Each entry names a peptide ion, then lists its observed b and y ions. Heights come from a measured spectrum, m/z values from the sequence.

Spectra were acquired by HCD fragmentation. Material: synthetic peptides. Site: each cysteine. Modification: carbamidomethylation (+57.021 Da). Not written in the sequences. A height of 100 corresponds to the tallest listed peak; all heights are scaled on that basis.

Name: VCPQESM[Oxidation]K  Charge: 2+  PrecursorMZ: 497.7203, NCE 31
```
735.334:100 <y6>
260.106:36 <b2>
368.171:29 <y6^2>
147.113:12 <y1>
448.186:10 <y7^2>
381.180:8 <y3>
510.223:8 <y4>
638.281:3 <y5>
294.148:3 <y2>
485.218:2 <b4>
```

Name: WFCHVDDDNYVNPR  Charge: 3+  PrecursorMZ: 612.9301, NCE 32
```
485.283:100 <y4>
386.215:71 <y3>
648.346:34 <y5>
272.172:29 <y2>
1189.437:20 <b9>
175.119:17 <y1>
1107.470:13 <y9>
762.389:13 <y6>
1075.394:10 <b8>
730.313:7 <b5>
877.416:6 <y7>
672.302:6 <y11^2>
825.852:6 <y13^2>
752.318:6 <y12^2>
1206.539:6 <y10>
631.245:4 <b4>
992.443:4 <y8>
494.186:4 <b3>
960.367:3 <b7>
595.222:3 <b9^2>
334.155:3 <b2>
1352.500:2 <b10>
845.340:2 <b6>
```

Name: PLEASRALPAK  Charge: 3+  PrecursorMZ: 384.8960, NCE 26
```
528.314:100 <y10^2>
471.772:88 <y9^2>
419.743:24 <b8^2>
147.113:22 <y1>
315.203:19 <y3>
211.144:14 <b2>
407.251:14 <y8^2>
468.269:11 <b9^2>
838.478:10 <b8>
363.201:8 <b7^2>
503.788:7 <b10^2>
813.494:5 <y8>
340.187:4 <b3>
725.394:3 <b7>
218.150:3 <y2>
327.682:2 <b6^2>
942.537:2 <y9>
411.224:2 <b4>
371.732:1 <y7^2>
428.287:1 <y4>
654.357:1 <b6>
498.256:1 <b5>
158.105:1 <y3^2>
```

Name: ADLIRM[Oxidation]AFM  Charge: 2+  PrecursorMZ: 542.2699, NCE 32
```
784.384:100 <y6>
671.300:90 <y5>
897.469:54 <y7>
787.413:47 <b7>
300.155:41 <b3>
187.071:37 <b2>
150.058:34 <y1>
569.341:32 <b5>
1012.495:23 <y8>
934.482:17 <b8>
297.127:17 <y2>
716.376:11 <b6>
358.692:10 <b6^2>
515.199:5 <y4>
449.238:4 <y7^2>
394.210:4 <b7^2>
```

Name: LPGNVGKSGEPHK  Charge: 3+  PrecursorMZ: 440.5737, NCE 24
```
603.815:100 <y12^2>
555.289:25 <y11^2>
381.224:6 <y3>
654.321:4 <y6>
211.144:3 <b2>
587.304:3 <b12^2>
526.778:3 <y10^2>
839.437:2 <y8>
147.113:2 <y1>
327.664:2 <y6^2>
470.248:2 <b10^2>
567.289:2 <y5>
469.756:1 <y9^2>
420.222:1 <y8^2>
481.277:1 <b5>
666.393:1 <b7>
538.298:1 <b6>
782.416:1 <y7>
938.505:1 <y9>
510.267:1 <y4>
284.172:1 <y2>
377.216:1 <b8^2>
391.711:1 <y7^2>
382.208:1 <b4>
1052.548:1 <y10>
```

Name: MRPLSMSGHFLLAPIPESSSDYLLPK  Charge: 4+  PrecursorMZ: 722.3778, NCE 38
```
572.773:100 <b10^2>
629.315:82 <b11^2>
499.239:76 <b9^2>
244.166:54 <y2>
685.857:40 <b12^2>
721.376:29 <b13^2>
860.412:10 <b8>
147.113:10 <y1>
357.250:10 <y3>
1009.520:10 <y9>
618.311:9 <y11^2>
997.471:8 <b9>
1235.615:6 <y11>
288.149:6 <b2>
633.397:4 <y5>
922.488:4 <y8>
1138.563:4 <y10>
835.456:4 <y7>
769.902:3 <b14^2>
1441.744:2 <b13>
1257.623:2 <b11>
748.424:2 <y6>
826.444:2 <b15^2>
470.334:2 <y4>
1144.539:2 <b10>
585.318:2 <b5>
803.390:1 <b7>
505.264:1 <y9^2>
498.286:1 <b4>
```

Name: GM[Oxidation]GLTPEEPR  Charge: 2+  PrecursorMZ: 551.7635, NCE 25
```
627.310:100 <y5>
728.357:63 <y6>
898.463:53 <y8>
476.217:20 <b5>
262.086:19 <b3>
205.064:19 <b2>
375.170:15 <b4>
272.172:15 <y2>
314.158:13 <y5^2>
841.441:7 <y7>
364.682:3 <y6^2>
831.355:3 <b8>
401.214:3 <y3>
530.257:2 <y4>
523.253:2 <y9^2>
449.735:1 <y8^2>
702.313:1 <b7>
```

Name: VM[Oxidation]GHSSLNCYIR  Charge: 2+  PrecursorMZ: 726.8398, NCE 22
```
603.788:100 <y10^2>
1012.488:66 <y8>
677.306:60 <y11^2>
1206.568:54 <y10>
925.456:43 <y7>
441.191:31 <b4>
725.340:28 <y5>
528.224:14 <b5>
575.277:14 <y9^2>
175.119:13 <y1>
1278.561:10 <b11>
1149.547:9 <y9>
```

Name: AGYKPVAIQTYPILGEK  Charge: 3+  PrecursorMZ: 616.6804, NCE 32
```
656.398:100 <y6>
687.382:92 <b7>
800.466:38 <b8>
920.509:30 <y8>
446.261:30 <y4>
819.461:21 <y7>
333.177:19 <y3>
616.345:15 <b6>
328.703:15 <y6^2>
1048.567:7 <y9>
147.113:6 <y1>
559.345:6 <y5>
344.195:5 <b7^2>
928.525:4 <b9>
420.224:4 <b4>
515.290:4 <b10^2>
410.234:4 <y7^2>
400.737:4 <b8^2>
129.066:3 <b2>
1029.573:3 <b10>
292.129:3 <b3>
276.155:2 <y2>
464.766:2 <b9^2>
517.277:1 <b5>
645.348:1 <b12^2>
308.676:1 <b6^2>
1192.636:1 <b11>
1161.651:1 <y10>
758.432:1 <b14^2>
524.787:1 <y9^2>
851.464:1 <b16^2>
259.142:1 <b5^2>
1428.810:1 <y13>
778.956:1 <y14^2>
714.909:1 <y13^2>
```

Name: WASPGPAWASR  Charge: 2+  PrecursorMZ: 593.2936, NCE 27
```
841.432:100 <y8>
464.735:71 <y9^2>
421.219:67 <y8^2>
928.464:62 <y9>
345.156:39 <b3>
258.124:39 <b2>
744.379:21 <y7>
344.182:19 <y6^2>
999.501:18 <y10>
687.357:17 <y6>
372.693:10 <y7^2>
519.267:7 <y4>
333.188:6 <y3>
590.305:3 <y5>
262.151:2 <y2>
175.119:2 <y1>
499.230:2 <b5>
500.254:1 <y10^2>
667.320:1 <b7>
853.399:1 <b8>
442.208:1 <b4>
```

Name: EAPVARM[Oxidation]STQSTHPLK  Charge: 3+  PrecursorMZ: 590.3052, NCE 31
```
784.914:100 <y14^2>
686.854:67 <y12^2>
736.388:41 <y13^2>
357.250:41 <y3>
682.388:31 <y6>
810.447:17 <y7>
651.335:12 <y11^2>
201.087:11 <b2>
147.113:10 <y1>
595.356:7 <y5>
911.495:6 <y8>
544.264:6 <b10^2>
397.208:3 <b4>
260.197:2 <y2>
494.309:2 <y4>
298.140:1 <b3>
```

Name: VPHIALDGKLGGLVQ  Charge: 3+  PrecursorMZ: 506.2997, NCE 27
```
147.076:100 <y1>
636.377:78 <b13^2>
685.911:48 <b14^2>
579.835:14 <b12^2>
246.145:13 <y2>
631.393:11 <b6>
518.309:9 <b5>
334.187:9 <b3>
447.271:8 <b4>
746.420:8 <b7>
931.536:7 <b9>
522.814:4 <b10^2>
803.441:4 <b8>
1044.620:4 <b10>
551.324:3 <b11^2>
197.128:3 <b2>
886.499:2 <y9>
1271.747:2 <b13>
1158.663:2 <b12>
500.295:1 <y10^2>
771.472:1 <y8>
416.250:1 <y4>
259.658:1 <b5^2>
709.412:1 <y14^2>
466.272:1 <b9^2>
373.713:1 <b7^2>
```